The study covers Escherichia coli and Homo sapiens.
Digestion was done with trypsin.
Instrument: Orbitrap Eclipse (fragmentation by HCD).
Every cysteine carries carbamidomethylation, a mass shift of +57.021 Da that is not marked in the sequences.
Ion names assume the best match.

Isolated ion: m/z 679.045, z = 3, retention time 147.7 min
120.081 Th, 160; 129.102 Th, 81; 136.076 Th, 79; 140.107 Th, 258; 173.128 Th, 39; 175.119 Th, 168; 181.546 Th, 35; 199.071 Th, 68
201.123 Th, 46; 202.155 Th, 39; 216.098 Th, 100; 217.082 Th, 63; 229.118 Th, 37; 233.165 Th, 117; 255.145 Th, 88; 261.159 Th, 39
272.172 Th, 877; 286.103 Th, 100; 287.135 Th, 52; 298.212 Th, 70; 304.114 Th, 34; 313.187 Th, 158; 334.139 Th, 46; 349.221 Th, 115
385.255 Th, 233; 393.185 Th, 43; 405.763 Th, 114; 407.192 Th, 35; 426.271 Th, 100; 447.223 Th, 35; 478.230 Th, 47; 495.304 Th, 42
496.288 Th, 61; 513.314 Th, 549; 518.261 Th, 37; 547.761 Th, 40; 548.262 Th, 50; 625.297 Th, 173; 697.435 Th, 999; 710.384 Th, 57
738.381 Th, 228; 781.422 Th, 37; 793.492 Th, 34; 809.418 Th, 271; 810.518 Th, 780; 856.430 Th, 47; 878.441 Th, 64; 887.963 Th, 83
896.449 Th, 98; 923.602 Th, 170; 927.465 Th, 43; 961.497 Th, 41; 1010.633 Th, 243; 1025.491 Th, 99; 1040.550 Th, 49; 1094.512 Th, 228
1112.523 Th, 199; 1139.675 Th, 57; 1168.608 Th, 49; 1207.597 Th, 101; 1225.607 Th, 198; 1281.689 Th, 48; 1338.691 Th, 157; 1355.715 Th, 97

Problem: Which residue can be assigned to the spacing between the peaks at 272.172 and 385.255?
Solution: The interval measures 113.083 and matches leucine or isoleucine (L/I), residue mass 113.084.

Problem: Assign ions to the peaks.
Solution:
* 120.081 = immonium F
* 136.076 = immonium Y
* 173.128 = internal SL-CO
* 175.119 = y1
* 199.071 = internal SE-H2O
* 201.123 = internal SL
* 217.082 = internal SE
* 233.165 = internal FL-CO
* 255.145 = y2-NH3
* 261.159 = internal FL
* 272.172 = y2
* 286.103 = internal SES-H2O
* 298.212 = internal IK[Propionyl]
* 304.114 = internal SES
* 313.187 = internal K[Propionyl]Q
* 334.139 = internal DAF
* 349.221 = y5++
* 385.255 = y3
* 405.763 = y6++
* 407.192 = b3
* 426.271 = internal IK[Propionyl]Q
* 447.223 = internal DAFL
* 478.230 = b4
* 495.304 = y4-H2O
* 496.288 = y4-NH3
* 513.314 = y4
* 547.761 = b10-H2O++
* 548.262 = b10-H2O++ isotope
* 625.297 = b5
* 697.435 = y5
* 710.384 = a6
* 738.381 = b6
* 781.422 = a7
* 793.492 = y6-NH3
* 809.418 = b7
* 810.518 = y6
* 878.441 = b8-H2O
* 896.449 = b8
* 923.602 = y7
* 1010.633 = y8
* 1025.491 = b9
* 1094.512 = b10-H2O
* 1112.523 = b10
* 1139.675 = y9
* 1207.597 = b11-H2O
* 1225.607 = b11
* 1338.691 = b12

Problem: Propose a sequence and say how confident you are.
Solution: KYDAFLASESLIK[Propionyl]QIPR
Chance of being right: 90%

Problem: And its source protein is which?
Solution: Large ribosomal subunit protein uL1 (RPL10A, P62906, Homo sapiens), residues 106 to 122.

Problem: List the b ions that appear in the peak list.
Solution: b3, b4, b5, b6, b7, b8, b9, b10, b11 and b12.

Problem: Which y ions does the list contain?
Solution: y1, y2, y3, y4, y5, y6, y7, y8 and y9.

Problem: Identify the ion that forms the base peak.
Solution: mz=697.435; ion=y5; description=the last 5 residues (KQIPR), charge 1+